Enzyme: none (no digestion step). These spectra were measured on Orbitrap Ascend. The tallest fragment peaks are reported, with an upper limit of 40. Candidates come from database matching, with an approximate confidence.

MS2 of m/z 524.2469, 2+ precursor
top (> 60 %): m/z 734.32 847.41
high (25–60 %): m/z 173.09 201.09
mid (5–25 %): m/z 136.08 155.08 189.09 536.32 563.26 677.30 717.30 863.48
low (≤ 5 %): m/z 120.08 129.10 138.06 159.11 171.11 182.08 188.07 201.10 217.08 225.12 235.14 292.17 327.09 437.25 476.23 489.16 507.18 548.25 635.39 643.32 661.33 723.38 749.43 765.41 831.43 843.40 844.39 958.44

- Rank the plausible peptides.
  AELGNSRDW, confident

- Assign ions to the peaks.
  [(171.11, "internal LG"), (173.09, "a2"), (201.09, "b2"), (476.23, "y3"), (563.26, "y4"), (677.30, "y5"), (717.30, "y6-NH3"), (734.32, "y6"), (843.40, "b8"), (847.41, "y7"), (958.44, "y8-H2O")]

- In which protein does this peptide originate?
  Villin-1 (VIL1, P09327), residues 730 to 738.